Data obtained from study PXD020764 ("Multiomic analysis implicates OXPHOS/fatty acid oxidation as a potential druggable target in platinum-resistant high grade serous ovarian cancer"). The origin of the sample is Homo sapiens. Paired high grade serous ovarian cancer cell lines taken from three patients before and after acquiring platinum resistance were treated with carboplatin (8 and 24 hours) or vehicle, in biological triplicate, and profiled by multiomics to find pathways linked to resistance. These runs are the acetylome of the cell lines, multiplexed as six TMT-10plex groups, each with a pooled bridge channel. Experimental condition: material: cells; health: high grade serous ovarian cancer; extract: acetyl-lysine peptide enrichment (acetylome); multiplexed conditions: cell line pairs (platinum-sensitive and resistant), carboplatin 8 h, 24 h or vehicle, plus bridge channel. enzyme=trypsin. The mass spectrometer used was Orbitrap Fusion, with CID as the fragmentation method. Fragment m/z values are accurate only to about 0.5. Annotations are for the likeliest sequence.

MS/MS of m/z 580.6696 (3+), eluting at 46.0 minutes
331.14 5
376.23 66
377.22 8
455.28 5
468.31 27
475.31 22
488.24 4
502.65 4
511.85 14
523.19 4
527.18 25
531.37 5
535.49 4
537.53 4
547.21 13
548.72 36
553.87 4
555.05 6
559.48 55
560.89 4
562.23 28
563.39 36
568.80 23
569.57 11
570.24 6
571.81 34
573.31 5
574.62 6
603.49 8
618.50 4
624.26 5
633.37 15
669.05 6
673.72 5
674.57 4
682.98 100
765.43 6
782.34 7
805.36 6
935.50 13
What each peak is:
- y1 +K[TMT6plex], 376.23
- y2 +V, 475.31
- y3 +Q, 603.49
- y5 +SD, 805.36
- y6^2+ +K[Acetyl], 488.24
- y7^2+ +F, 562.23
- b1 +[TMT6plex]-T, 331.14
- b3 +SL, 531.37
- b5 +SF, 765.43
- b6 +K[Acetyl], 935.50
- b6^2+, 468.31
- b7^2+ +S, 511.85
- b9^2+ +DQ, 633.37
- b10^2+ +V, 682.98
- b9-18^2+, 624.26
- y1 M+1, 377.22
Match: [TMT6plex]-TSLSFK[Acetyl]SDQVK[TMT6plex] 99%
Modifications: a TMT 6/10/11-plex tag on the N-terminus, acetylation on K6 and a TMT 6/10/11-plex tag on K11
Molecular formula: C72[13C]8H132N16[15N]2O24
Calculated monoisotopic mass: 1738.9871 Da
Error: -0.1 ppm
Intensity explained: 52%
Backbone bonds with an ion: 9 of 10
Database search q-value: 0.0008
Protein: E3 ubiquitin-protein ligase TRIM33 (TRIM33, Q9UPN9)
Position in protein: 764-774
Species: Homo sapiens
Neutral mass: 1738.987 Da